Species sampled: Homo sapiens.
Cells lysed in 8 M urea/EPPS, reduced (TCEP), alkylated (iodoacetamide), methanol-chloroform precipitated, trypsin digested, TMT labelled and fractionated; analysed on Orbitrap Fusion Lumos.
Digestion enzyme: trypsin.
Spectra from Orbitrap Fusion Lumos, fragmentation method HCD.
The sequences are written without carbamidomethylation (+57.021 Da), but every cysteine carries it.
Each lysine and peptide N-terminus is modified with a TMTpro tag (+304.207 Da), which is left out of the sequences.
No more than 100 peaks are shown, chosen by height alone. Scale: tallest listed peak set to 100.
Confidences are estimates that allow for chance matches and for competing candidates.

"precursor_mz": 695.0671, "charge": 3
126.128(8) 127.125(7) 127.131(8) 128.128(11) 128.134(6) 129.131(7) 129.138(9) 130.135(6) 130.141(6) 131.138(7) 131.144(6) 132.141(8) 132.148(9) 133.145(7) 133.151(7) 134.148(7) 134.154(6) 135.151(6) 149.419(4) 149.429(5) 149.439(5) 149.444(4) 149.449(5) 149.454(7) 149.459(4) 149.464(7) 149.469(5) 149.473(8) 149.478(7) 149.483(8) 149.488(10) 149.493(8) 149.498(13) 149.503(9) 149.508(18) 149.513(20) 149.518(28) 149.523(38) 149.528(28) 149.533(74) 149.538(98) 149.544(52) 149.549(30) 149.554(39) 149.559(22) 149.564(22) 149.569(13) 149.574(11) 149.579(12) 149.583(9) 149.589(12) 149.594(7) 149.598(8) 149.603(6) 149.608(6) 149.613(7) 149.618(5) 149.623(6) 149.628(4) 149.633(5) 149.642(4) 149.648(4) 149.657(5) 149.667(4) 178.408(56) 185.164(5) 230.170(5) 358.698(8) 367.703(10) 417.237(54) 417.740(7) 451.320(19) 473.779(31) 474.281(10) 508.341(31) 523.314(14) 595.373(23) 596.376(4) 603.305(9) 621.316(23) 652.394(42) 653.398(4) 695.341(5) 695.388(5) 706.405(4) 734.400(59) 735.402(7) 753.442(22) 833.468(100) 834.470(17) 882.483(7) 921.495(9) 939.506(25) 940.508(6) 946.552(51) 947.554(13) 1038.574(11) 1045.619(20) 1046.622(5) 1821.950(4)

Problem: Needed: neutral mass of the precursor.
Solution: Mass (neutral) 2082.179 Da, computed as (m/z − 1.00728) × 3.

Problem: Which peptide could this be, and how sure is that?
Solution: DNSIVIVVGETGSGK (confidence 99%)

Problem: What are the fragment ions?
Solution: 126.128 -> tag reporter; 127.125 -> tag reporter; 127.131 -> tag reporter; 128.128 -> tag reporter; 128.134 -> tag reporter; 129.131 -> tag reporter; 129.138 -> tag reporter; 130.135 -> tag reporter; 130.141 -> tag reporter; 131.138 -> tag reporter; 131.144 -> tag reporter; 132.141 -> tag reporter; 132.148 -> tag reporter; 133.145 -> tag reporter; 133.151 -> tag reporter; 134.148 -> tag reporter; 134.154 -> tag reporter; 135.151 -> tag reporter; 451.320 -> y1; 508.341 -> y2; 595.373 -> y3; 596.376 -> y3 iso1; 603.305 -> b3-H2O; 621.316 -> b3; 652.394 -> y4; 653.398 -> y4 iso1; 706.405 -> a4; 734.400 -> b4; 735.402 -> b4 iso1; 753.442 -> y5; 833.468 -> b5; 834.470 -> b5 iso1; 882.483 -> y6; 921.495 -> y7-H2O; 939.506 -> y7; 940.508 -> y7 iso1; 946.552 -> b6; 947.554 -> b6 iso1; 1038.574 -> y8; 1045.619 -> b7; 1046.622 -> b7 iso1

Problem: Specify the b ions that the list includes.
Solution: b3, b4, b5, b6 and b7.

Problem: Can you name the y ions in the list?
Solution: y1, y2, y3, y4, y5, y6, y7 and y8.